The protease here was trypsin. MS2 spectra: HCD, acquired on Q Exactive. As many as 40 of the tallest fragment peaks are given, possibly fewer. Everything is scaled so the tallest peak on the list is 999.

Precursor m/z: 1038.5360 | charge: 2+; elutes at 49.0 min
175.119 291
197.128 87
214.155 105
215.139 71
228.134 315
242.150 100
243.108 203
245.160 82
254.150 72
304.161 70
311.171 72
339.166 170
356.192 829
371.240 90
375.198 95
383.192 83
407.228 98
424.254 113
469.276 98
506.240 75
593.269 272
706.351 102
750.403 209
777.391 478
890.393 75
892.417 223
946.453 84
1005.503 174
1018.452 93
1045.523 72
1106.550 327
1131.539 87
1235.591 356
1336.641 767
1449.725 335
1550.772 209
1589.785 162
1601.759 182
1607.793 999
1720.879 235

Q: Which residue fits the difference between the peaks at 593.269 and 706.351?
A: Gap of 113.082 observed, consistent with residue mass 113.084 for leucine or isoleucine (L/I).

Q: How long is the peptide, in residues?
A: Number of residues: 19.

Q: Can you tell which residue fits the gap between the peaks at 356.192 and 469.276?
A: Here the gap is 113.084, a match for leucine or isoleucine (L/I) with its residue mass of 113.084.

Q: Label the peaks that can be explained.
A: y(1) 175.119, y(2) 304.161, y(3) 375.198, y(4) 506.240, y(5) 593.269, y(6) 706.351, y(7) 777.391, y(8) 892.417, y(9) 1005.503, y(10) 1106.550, y(11) 1235.591, y(12) 1336.641, y(13) 1449.725, y(14) 1550.772, y(15) 1607.793, y(16) 1720.879, b(2) 228.134, b(3) 356.192, b(4) 469.276, y(15)-H2O 1589.785, b(3)-NH3 339.166, int(TL-H2O) 197.128, int(QI-CO) 214.155, int(TL) 215.139, int(QI) 242.150, int(NQ) 243.108

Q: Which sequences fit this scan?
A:
* LNQIGTLTETLDAISMAER (prob. 0.99)

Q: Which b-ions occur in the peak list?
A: b2, b3 and b4.